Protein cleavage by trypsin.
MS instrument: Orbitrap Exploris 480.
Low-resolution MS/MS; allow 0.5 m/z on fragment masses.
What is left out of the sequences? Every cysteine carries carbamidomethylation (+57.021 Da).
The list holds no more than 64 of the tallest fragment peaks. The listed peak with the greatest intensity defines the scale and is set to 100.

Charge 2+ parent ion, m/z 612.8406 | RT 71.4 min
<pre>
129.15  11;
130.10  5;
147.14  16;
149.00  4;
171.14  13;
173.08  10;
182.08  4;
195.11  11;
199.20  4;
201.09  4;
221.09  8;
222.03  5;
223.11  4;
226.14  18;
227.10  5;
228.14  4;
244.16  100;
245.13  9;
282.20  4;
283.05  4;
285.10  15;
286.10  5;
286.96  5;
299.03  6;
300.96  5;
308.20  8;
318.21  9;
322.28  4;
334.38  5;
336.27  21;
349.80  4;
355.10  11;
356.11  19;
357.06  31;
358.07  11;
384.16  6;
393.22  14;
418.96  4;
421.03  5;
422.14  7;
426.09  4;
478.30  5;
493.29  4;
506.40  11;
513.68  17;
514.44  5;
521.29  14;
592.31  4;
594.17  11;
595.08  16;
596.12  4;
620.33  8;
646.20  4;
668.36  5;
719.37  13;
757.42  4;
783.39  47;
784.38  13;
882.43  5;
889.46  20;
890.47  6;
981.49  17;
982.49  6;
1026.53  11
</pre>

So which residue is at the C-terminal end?
Lysine [K].

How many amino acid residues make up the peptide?
A total of 11 residues.

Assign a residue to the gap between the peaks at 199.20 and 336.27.
The residue matching the gap of 137.07 is histidine (H), residue mass 137.06.

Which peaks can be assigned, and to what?
147.14 is y1+ | 244.16 is y2+ | 889.46 is y8+ | 1026.53 is y9+ | 513.68 is y9++ | 199.20 is b2+ | 336.27 is b3+ | 393.22 is b4+ | 620.33 is b6+ | 981.49 is b9+ | 129.15 is y1-H2O+ | 226.14 is y2-H2O+ | 318.21 is b3-H2O+ | 171.14 is a2+ | 308.20 is a3+ | 478.30 is a5+ | 592.31 is a6+ | 506.40 is b5+ or y4+ | 719.37 is y6+ or b7+ | 890.47 is y8+ isotope | 982.49 is b9+ isotope

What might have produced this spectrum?
VVHGINVFDPK (high, 99%)

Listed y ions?
y1, y2, y8 and y9.

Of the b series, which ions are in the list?
b2, b3, b4, b6 and b9.